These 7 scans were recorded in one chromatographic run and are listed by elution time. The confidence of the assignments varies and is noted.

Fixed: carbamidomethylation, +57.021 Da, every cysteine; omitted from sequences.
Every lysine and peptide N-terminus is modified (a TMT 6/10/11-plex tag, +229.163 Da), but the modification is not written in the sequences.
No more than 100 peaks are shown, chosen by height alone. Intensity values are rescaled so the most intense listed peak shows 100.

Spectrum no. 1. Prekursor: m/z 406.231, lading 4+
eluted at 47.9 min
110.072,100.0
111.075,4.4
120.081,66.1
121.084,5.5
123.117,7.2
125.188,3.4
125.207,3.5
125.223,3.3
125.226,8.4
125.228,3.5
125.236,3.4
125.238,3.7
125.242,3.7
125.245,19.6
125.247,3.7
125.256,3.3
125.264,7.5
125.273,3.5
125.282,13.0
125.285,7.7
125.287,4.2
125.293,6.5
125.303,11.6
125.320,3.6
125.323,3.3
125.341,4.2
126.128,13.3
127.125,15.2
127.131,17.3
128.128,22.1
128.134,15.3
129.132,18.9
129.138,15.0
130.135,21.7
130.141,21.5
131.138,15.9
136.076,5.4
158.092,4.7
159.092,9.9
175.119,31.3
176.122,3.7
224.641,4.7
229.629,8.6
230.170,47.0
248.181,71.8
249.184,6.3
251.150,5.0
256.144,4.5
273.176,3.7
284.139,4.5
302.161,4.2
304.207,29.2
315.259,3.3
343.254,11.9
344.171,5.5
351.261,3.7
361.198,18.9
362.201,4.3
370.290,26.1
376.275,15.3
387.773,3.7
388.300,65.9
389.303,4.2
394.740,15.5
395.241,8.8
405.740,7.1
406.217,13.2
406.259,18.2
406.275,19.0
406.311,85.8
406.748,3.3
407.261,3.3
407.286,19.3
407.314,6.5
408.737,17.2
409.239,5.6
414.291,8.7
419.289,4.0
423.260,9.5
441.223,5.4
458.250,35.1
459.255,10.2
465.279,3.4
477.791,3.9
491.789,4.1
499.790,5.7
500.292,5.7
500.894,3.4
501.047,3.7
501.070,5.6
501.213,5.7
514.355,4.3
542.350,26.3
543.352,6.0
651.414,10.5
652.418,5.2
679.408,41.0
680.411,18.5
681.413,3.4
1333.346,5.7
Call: LAQHHLSFPWR with an M+1 precursor, probability 0.99
Molecular formula: C74[13C]4H114N21[15N]O16
Share of listed intensity explained: 54%
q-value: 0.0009
Fragment annotation: immonium H at 110.072, immonium F at 120.081, intact tag at 230.170, b4 at 679.408, y3 at 458.250, y1 at 175.119, b3 at 542.350, tag reporter at 128.128, tag reporter at 130.135, tag reporter at 130.141, tag reporter at 129.132, y2 at 361.198, b4 iso1 at 680.411, tag reporter at 127.131, b5++ at 408.737, tag reporter at 131.138, tag reporter at 128.134, tag reporter at 127.125, tag reporter at 129.138, tag reporter at 126.128, b1 at 343.254, a4 at 651.414, y3 iso1 at 459.255, immonium W at 159.092, b2 at 414.291, y3++ at 229.629, b3 iso1 at 543.352, b7-H2O++ at 499.790, b7-H2O++ iso1 at 500.292, b5++ iso1 at 409.239, immonium F iso1 at 121.084, y2-NH3 at 344.171, y3-NH3 at 441.223, a4 iso1 at 652.418, internal-HL at 251.150, y1-NH3 at 158.092, internal-PW-CO at 256.144, internal-PW at 284.139, immonium H iso1 at 111.075, y2 iso1 at 362.201, a3 at 514.355, y1 iso1 at 176.122, b4 iso2 at 681.413, b6++ at 465.279, a1 at 315.259

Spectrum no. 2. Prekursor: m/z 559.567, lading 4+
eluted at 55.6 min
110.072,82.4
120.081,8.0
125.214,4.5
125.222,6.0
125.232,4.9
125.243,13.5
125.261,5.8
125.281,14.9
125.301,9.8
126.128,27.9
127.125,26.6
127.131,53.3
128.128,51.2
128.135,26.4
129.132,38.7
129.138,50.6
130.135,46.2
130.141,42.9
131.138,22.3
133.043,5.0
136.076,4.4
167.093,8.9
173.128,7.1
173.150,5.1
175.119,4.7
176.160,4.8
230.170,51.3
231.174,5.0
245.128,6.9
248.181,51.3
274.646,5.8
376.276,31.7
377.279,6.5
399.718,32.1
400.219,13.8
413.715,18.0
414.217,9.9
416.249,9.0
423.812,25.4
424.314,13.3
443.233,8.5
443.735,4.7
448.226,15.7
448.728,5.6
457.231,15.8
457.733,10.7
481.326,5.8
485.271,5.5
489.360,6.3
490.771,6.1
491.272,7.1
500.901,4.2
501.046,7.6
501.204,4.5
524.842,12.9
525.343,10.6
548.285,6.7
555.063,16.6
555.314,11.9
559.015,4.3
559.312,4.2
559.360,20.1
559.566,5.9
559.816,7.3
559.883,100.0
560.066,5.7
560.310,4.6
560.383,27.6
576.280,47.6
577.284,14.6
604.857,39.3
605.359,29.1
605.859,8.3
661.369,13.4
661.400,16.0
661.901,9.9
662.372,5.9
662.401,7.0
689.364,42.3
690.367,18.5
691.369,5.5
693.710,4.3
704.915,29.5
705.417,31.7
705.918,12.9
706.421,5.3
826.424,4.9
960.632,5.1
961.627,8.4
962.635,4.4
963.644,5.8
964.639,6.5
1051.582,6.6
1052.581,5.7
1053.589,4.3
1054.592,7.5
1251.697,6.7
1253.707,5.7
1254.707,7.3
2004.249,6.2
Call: WCLHSICSDLKK with an M+1 precursor, probability 0.99
Molecular formula: C91[13C]12H167N22[15N]3O25S2
Share of listed intensity explained: 69%
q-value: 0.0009
Fragment annotation: immonium H at 110.072, tag reporter at 127.131, intact tag at 230.170, tag reporter at 128.128, tag reporter at 129.138, b2 at 576.280, tag reporter at 130.135, tag reporter at 130.141, b3 at 689.364, y6++ at 604.857, tag reporter at 129.132, y8++ iso1 at 705.417, y1 at 376.276, y8++ at 704.915, y6++ iso1 at 605.359, tag reporter at 126.128, tag reporter at 127.125, tag reporter at 128.135, y3++ at 423.812, tag reporter at 131.138, b3 iso1 at 690.367, b4++ at 413.715, precursor-NH3++++ at 555.063, y7++ at 661.400, b5++ at 457.231, b5-H2O++ at 448.226, b2 iso1 at 577.284, a3 at 661.369, y3++ iso1 at 424.314, y5++ at 524.842, y8++ iso2 at 705.918, precursor-NH3++++ iso1 at 555.314, b5++ iso1 at 457.733, y5++ iso1 at 525.343, b4++ iso1 at 414.217, y7++ iso1 at 661.901, b1 at 416.249, y6++ iso2 at 605.859, precursor++++ iso2 at 559.816, y7++ iso2 at 662.401, a2 at 548.285, y1 iso1 at 377.279, precursor++++ iso1 at 559.566, a3 iso1 at 662.372, y4++ at 481.326, precursor++++ iso3 at 560.066, b5-H2O++ iso1 at 448.728, b3 iso2 at 691.369, y8++ iso3 at 706.421, immonium C(cam) at 133.043, intact tag iso1 at 231.174, b4 at 826.424, precursor++++ at 559.312

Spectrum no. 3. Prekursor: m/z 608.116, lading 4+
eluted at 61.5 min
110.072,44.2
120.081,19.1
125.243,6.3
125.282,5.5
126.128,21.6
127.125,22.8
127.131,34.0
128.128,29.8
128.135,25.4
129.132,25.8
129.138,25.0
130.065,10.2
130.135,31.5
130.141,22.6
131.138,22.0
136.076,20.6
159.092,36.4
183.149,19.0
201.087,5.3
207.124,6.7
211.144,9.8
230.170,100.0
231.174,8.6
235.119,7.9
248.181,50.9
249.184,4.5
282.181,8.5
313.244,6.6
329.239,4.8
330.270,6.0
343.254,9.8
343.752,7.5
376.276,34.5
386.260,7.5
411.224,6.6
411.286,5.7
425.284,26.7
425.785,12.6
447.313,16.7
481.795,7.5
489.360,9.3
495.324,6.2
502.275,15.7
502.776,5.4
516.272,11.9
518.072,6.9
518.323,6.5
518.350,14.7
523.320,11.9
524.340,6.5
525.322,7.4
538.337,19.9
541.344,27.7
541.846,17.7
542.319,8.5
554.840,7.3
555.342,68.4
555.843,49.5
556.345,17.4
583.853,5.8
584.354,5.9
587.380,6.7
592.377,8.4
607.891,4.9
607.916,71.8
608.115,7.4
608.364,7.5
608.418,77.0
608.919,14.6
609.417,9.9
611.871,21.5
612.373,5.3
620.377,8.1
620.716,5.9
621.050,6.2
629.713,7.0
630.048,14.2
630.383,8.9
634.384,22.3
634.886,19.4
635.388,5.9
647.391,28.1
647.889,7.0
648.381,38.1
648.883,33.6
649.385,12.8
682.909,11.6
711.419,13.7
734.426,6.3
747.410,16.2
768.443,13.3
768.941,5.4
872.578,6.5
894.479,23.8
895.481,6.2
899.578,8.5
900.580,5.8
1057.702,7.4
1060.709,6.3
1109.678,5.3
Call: VKYPYWPHKPIAEL with an M+1 precursor, probability 0.70; else anything else, probability 0.30
Fragment annotation: intact tag at 230.170, b5++ at 555.342, b5++ iso1 at 555.843, immonium H at 110.072, b6++ at 648.381, immonium W at 159.092, tag reporter at 127.131, b6++ iso1 at 648.883, tag reporter at 130.135, tag reporter at 128.128, b3++ at 425.284, tag reporter at 129.132, tag reporter at 128.135, tag reporter at 129.138, tag reporter at 127.125, tag reporter at 130.141, tag reporter at 131.138, tag reporter at 126.128, immonium Y at 136.076, b5++ iso2 at 556.345, b9+++ iso1 at 630.048, b6++ iso2 at 649.385, b3++ iso1 at 425.785, b9+++ iso2 at 630.383, intact tag iso1 at 231.174, internal-PIA at 282.181, y6 at 899.578, y5 at 542.319, internal-PHK at 592.377, b9+++ at 629.713, internal-PIAE at 411.224, y6 iso1 at 900.580, b5 at 1109.678, b1 at 329.239

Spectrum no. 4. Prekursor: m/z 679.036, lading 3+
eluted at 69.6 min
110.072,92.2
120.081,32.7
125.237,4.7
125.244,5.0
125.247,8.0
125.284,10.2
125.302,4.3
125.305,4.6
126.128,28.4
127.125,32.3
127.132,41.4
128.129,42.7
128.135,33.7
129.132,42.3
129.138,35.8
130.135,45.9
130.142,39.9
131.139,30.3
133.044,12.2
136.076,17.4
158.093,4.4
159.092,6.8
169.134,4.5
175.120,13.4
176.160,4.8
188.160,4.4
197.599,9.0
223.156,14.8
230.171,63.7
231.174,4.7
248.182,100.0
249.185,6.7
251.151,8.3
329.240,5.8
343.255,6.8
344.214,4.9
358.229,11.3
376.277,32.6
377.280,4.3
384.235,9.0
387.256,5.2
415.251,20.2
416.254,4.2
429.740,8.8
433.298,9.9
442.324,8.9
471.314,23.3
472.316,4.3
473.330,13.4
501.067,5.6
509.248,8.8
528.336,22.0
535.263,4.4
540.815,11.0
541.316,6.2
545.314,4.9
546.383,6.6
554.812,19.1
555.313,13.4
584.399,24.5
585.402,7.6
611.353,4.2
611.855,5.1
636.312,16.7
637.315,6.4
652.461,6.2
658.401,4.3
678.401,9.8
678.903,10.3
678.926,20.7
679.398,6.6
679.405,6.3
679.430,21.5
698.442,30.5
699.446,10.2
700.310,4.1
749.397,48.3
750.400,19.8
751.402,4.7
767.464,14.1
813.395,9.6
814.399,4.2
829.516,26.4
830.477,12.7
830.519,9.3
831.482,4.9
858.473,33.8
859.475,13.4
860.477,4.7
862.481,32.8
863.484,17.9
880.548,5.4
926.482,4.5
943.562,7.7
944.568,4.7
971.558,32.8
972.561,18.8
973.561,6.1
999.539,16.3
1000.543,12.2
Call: QLLNCLHIITM(ox)YNR with an M+1 precursor, probability 0.99
Molecular formula: C86[13C]4H149N24[15N]O24S2
Share of listed intensity explained: 65%
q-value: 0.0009
Fragment annotation: immonium H at 110.072, intact tag at 230.171, y6-CH4SO at 749.397, tag reporter at 130.135, tag reporter at 128.129, tag reporter at 129.132, tag reporter at 127.132, tag reporter at 130.142, tag reporter at 129.138, b5 at 858.473, tag reporter at 128.135, b6 at 971.558, y7-CH4SO at 862.481, tag reporter at 127.125, b4 at 698.442, tag reporter at 131.139, tag reporter at 126.128, b3 at 584.399, b2 at 471.314, y6-CH4SO iso1 at 750.400, b7++ at 554.812, b6 iso1 at 972.561, y7-CH4SO iso1 at 863.484, immonium Y at 136.076, y5-CH4SO at 636.312, y8-CH4SO at 999.539, b5 iso1 at 859.475, y1 at 175.120, b7++ iso1 at 555.313, a5 at 830.477, y8-CH4SO iso1 at 1000.543, immonium C(cam) at 133.044, b1 at 358.229, b4 iso1 at 699.446, y6 at 813.395, a6 at 943.562, b3 iso1 at 585.402, y5-CH4SO iso1 at 637.315, b6 iso2 at 973.561, b8++ iso1 at 611.855, a5 iso1 at 831.482, a6 iso1 at 944.568, y6-CH4SO iso2 at 751.402, b5 iso2 at 860.477, intact tag iso1 at 231.174, y7 at 926.482, y1-NH3 at 158.093, y4-CH4SO at 535.263, b2 iso1 at 472.316, b8++ at 611.353, y6 iso1 at 814.399, y5 at 700.310

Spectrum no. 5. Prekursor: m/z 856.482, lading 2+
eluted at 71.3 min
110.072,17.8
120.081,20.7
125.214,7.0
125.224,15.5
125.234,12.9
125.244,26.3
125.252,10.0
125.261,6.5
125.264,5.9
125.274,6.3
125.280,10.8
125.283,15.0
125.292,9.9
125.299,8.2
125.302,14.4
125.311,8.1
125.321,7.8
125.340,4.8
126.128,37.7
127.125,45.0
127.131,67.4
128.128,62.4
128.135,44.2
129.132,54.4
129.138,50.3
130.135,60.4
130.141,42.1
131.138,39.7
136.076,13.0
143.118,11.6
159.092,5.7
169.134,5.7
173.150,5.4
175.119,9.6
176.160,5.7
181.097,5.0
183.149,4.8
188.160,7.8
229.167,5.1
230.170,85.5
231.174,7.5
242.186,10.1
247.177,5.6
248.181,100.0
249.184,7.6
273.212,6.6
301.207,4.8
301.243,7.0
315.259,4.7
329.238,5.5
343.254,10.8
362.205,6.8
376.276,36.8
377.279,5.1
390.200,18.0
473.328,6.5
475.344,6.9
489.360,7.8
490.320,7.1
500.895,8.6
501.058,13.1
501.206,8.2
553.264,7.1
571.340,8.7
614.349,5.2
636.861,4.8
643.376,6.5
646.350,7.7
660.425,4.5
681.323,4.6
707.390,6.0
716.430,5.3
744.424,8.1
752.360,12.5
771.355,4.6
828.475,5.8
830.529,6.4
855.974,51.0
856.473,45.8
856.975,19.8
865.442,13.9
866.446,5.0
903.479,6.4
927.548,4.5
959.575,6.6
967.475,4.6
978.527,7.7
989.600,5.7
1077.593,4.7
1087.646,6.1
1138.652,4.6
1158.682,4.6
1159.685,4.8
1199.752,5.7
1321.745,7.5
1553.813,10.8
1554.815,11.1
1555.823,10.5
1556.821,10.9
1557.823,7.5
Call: CYAGAIIVLSTTGR with an M+1 precursor, probability 0.85; else anything else, probability 0.15
Molecular formula: C72[13C]4H128N19[15N]O22S
Share of listed intensity explained: 55%
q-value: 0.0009
Fragment annotation: intact tag at 230.170, tag reporter at 127.131, tag reporter at 128.128, tag reporter at 130.135, tag reporter at 129.132, precursor++ at 855.974, tag reporter at 129.138, precursor++ iso1 at 856.473, tag reporter at 127.125, tag reporter at 128.135, tag reporter at 130.141, tag reporter at 131.138, tag reporter at 126.128, precursor++ iso2 at 856.975, b1 at 390.200, b6 at 865.442, immonium Y at 136.076, b5 at 752.360, y1 at 175.119, b7 at 978.527, y13 at 1321.745, intact tag iso1 at 231.174, b2 at 553.264, a1 at 362.205, y11 at 1087.646, b6 iso1 at 866.446, y12 iso1 at 1159.685, b8 at 1077.593, y12 at 1158.682, b4 at 681.323

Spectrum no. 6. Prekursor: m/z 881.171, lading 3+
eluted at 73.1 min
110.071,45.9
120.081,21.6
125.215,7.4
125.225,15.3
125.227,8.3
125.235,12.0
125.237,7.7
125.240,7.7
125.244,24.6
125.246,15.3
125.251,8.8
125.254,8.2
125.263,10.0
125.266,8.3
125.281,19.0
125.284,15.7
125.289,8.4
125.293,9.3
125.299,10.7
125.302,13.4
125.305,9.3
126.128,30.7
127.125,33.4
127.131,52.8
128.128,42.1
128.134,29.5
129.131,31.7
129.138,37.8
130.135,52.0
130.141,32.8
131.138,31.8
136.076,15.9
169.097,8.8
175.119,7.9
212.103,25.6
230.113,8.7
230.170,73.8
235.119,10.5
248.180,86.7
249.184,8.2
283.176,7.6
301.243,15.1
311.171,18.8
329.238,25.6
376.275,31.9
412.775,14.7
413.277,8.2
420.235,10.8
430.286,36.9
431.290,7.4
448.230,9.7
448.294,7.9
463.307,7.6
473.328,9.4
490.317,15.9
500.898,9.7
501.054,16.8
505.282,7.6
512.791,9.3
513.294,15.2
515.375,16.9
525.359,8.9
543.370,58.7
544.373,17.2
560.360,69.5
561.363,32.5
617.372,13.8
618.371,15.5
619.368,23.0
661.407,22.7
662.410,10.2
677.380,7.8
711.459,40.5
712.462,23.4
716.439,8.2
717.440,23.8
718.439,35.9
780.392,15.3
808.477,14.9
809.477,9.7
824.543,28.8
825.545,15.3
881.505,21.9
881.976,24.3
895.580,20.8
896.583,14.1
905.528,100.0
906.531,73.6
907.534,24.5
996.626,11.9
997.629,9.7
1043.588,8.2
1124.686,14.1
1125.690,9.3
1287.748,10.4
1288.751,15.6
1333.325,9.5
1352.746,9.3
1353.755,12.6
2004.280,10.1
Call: VTIPALATQYPNVHPFTPSK with an M+2 precursor, probability 0.98
Molecular formula: C118[13C]8H197N27[15N]2O32
Share of listed intensity explained: 69%
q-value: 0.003
Fragment annotation: y6 at 905.528, intact tag at 230.170, y6 iso1 at 906.531, y3 at 560.360, b3 at 543.370, tag reporter at 127.131, tag reporter at 130.135, immonium H at 110.071, tag reporter at 128.128, b5 at 711.459, tag reporter at 129.138, b2 at 430.286, tag reporter at 127.125, tag reporter at 130.141, y3 iso1 at 561.363, y1 at 376.275, tag reporter at 131.138, tag reporter at 129.131, tag reporter at 126.128, tag reporter at 128.134, b6 at 824.543, internal-PN at 212.103, b1 at 329.238, y6 iso2 at 907.534, b5 iso1 at 712.462, y4 at 661.407, immonium F at 120.081, b7 at 895.580, internal-PNV at 311.171, b3 iso1 at 544.373, a3 at 515.375, immonium Y at 136.076, b10 iso1 at 1288.751, b6 iso1 at 825.545, y7-H2O++ iso1 at 513.294, a1 at 301.243, y5 at 808.477, b7 iso1 at 896.583, b9 at 1124.686, y10 iso1 at 1353.755, b8 at 996.626, internal-HP at 235.119, b10 at 1287.748, y4 iso1 at 662.410, internal-PNVH at 448.230, y5 iso1 at 809.477, b8 iso1 at 997.629, b9 iso1 at 1125.690, y10 at 1352.746, y7-H2O++ at 512.791, b3-H2O at 525.359, internal-PA at 169.097, internal-TQ at 230.113, y2 at 463.307, b2 iso1 at 431.290

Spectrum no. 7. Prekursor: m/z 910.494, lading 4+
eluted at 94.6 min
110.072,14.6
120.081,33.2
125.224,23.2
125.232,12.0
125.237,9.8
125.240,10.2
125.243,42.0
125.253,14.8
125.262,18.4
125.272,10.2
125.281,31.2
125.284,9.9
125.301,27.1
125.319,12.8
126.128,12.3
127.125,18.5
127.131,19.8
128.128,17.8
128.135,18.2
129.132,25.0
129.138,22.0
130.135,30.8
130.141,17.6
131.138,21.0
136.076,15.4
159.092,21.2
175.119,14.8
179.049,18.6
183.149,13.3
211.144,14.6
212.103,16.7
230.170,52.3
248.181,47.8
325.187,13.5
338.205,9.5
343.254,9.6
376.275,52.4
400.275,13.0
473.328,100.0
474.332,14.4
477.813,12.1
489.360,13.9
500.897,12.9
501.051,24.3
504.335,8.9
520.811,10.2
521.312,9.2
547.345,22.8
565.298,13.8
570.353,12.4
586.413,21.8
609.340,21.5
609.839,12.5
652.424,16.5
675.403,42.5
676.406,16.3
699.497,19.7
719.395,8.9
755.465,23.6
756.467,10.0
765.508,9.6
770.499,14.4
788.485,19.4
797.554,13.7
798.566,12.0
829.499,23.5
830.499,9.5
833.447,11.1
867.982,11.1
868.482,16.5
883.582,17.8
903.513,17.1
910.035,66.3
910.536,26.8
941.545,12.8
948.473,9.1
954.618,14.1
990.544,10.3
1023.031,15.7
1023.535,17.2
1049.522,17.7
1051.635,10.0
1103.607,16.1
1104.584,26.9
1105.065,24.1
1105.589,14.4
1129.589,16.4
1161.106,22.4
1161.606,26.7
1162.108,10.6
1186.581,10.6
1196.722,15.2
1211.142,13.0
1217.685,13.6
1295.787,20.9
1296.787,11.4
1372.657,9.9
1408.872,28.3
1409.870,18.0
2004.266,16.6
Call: FPAPLWVLLPITAPGPQPSSSCVYPEVQK with an M+2 precursor, probability 0.30; else FPAPLWVLLPITAPGPQ(deam)PSSSCVYPEVQK with an M+1 precursor, probability 0.30; else LHDGIGSVNSSESFRNGYVKSCVTPLK, probability 0.10; else anything else, probability 0.30
Fragment annotation, taking the likeliest candidate: y1 at 376.275, intact tag at 230.170, immonium F at 120.081, tag reporter at 130.135, tag reporter at 129.132, b5 at 755.465, y5 at 829.499, tag reporter at 129.138, immonium W at 159.092, tag reporter at 131.138, tag reporter at 127.131, tag reporter at 127.125, tag reporter at 128.135, tag reporter at 128.128, tag reporter at 130.141, immonium Y at 136.076, b6 at 941.545, tag reporter at 126.128, b5 iso1 at 756.467, y5 iso1 at 830.499, y2 at 504.335

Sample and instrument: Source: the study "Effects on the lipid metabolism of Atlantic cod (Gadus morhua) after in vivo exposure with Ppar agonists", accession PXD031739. Species: Gadus morhua. Sample details: material: liver. The peptides result from digestion with trypsin. Peptides were fragmented with HCD and the spectra were recorded on Q Exactive.